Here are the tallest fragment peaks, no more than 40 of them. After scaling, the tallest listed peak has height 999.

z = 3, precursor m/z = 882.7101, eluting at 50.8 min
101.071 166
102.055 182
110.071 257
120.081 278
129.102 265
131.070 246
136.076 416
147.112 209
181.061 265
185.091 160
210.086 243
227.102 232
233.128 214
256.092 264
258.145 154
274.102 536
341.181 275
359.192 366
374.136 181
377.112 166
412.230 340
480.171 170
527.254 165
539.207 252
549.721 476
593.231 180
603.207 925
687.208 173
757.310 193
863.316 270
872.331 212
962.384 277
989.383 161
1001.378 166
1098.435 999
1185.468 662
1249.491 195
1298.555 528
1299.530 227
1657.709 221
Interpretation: ESGLPEM(ox)NDPYVLSPEDDDDHQK (probable, 95%)
Calculated monoisotopic mass: 2645.1075 Da; Explained intensity: 74%; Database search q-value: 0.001; Protein: Zinc finger protein 384 (ZNF384, Q8TF68); Taxon: Homo sapiens; Precursor neutral mass: 2645.108 Da; Specificity: one end was not made by the enzyme; Order not shown by the fragments: E1-G3, L4-D9, P10-Y11, H21-Q22
Assignments:
* 101.071 = immonium Q
* 102.055 = a1
* 110.071 = immonium H
* 129.102 = y1-H2O
* 136.076 = immonium Y
* 147.112 = y1
* 185.091 = SP internal
* 227.102 = PE internal
* 256.092 = b3-H2O
* 258.145 = y2-NH3
* 274.102 = b3
* 374.136 = PEM(ox) internal
* 377.112 = M(ox)ND internal
* 412.230 = y3
* 527.254 = y4
* 549.721 = y9(2+)
* 593.231 = y10(2+)
* 603.207 = PEM(ox)ND internal
* 687.208 = PEDDDD internal
* 757.310 = y6
* 872.331 = y7
* 989.383 = b9
* 1001.378 = y8
* 1098.435 = y9
* 1185.468 = y10
* 1249.491 = b11
* 1298.555 = y11
* 1657.709 = y14

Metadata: The biological material was derived from Homo sapiens. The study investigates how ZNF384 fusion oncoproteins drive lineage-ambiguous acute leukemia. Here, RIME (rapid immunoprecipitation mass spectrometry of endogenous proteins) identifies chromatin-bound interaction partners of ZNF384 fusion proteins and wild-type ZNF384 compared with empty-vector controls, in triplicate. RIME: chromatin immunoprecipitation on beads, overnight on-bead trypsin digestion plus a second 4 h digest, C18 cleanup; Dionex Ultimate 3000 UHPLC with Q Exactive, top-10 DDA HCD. Sample details: extract: RIME chromatin immunoprecipitation. Proteolysis was carried out with trypsin. The instrument in this experiment was Q Exactive; ions were fragmented by HCD.